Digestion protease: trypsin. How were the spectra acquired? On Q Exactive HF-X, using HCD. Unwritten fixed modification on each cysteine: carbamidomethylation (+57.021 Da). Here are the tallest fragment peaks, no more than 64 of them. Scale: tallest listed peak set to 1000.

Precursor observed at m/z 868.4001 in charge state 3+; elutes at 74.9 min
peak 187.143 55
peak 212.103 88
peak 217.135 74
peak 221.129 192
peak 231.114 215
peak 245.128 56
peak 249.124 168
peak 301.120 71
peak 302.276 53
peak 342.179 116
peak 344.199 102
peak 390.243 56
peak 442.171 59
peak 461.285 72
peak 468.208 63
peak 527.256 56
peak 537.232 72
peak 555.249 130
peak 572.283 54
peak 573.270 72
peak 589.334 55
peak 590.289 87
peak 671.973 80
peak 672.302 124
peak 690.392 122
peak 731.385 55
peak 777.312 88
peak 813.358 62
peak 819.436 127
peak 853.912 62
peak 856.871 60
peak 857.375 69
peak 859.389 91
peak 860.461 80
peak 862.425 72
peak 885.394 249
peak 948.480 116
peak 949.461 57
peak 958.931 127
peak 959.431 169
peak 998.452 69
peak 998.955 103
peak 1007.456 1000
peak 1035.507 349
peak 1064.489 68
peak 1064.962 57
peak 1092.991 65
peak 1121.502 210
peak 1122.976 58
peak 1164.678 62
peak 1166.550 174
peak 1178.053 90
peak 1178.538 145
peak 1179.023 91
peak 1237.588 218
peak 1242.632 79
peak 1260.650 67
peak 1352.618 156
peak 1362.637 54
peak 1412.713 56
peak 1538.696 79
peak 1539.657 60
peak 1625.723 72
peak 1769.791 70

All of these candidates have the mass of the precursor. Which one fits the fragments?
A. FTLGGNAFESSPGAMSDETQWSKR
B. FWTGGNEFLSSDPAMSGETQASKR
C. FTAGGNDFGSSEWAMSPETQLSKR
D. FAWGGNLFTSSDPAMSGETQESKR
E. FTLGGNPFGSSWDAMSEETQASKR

Which one? E, FTLGGNPFGSSWDAMSEETQASKR. Count of matched b and y ions: 8 for A, 5 for B, 3 for C, 1 for D and 24 for E.

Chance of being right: 99%
Matched peaks: 212.10 int(NP), 217.14 int(PF-CO), 221.13 a2, 231.11 b2-H2O, 245.13 int(PF), 249.12 b2, 342.18 int(LGGN), 344.20 b3-H2O, 390.24 y3, 461.29 y4, 572.28 b6-H2O, 573.27 b6-NH3, 589.33 y5, 590.29 b6, 690.39 y6, 813.36 y14++, 819.44 y7, 856.87 y15++, 857.38 y15++ 13C, 885.39 y16++, 948.48 y8, 958.93 y17++, 959.43 y17++ 13C, 998.45 y18-H2O++, 998.96 y18-NH3++, 1007.46 y18++, 1035.51 y9, 1064.49 y19++, 1092.99 y20++, 1121.50 y21++, 1166.55 y10, 1178.05 y22++, 1237.59 y11, 1352.62 y12, 1538.70 y13, 1625.72 y14, 1769.79 y16